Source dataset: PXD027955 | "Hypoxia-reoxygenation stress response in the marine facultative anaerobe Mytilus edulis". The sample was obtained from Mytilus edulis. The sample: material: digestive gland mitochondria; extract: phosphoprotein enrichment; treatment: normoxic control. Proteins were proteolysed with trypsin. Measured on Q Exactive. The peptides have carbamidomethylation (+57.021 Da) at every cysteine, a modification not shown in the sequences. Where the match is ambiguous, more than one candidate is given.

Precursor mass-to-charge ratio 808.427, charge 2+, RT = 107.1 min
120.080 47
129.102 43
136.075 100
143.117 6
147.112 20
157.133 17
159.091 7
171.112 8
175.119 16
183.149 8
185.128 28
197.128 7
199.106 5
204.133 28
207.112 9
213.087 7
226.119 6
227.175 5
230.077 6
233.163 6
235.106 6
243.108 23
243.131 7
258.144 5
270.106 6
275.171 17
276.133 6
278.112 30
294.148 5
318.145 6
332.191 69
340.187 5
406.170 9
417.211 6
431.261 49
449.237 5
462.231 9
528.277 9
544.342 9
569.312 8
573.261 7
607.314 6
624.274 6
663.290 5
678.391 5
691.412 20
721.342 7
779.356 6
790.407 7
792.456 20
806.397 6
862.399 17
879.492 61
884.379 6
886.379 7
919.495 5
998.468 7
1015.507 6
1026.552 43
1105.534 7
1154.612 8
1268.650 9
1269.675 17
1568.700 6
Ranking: {"IAYNQFSTFIVGAGK": "99%"}
PTMs: none
Elemental formula: C76H114N18O21
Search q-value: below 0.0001
Neutral mass: 1614.839 Da
Explained peaks: y1 (147.112); y2 (204.133); y3 (275.171); y4 (332.191); y5 (431.261); y6 (544.342); y7 (691.412); y8 (792.456); y9 (879.492); y10 (1026.552); y11 (1154.612); y12 (1268.650); b2 (185.128); b4 (462.231); y1-H2O (129.102); y3-NH3 (258.144); b5-NH3 (573.261); a2 (157.133); int AY-CO (207.112); int AY (235.106); int NQ (243.108); int QF (276.133); int YN (278.112); int YNQ (406.170); int STFI (449.237); immonium F (120.080); immonium Y (136.075)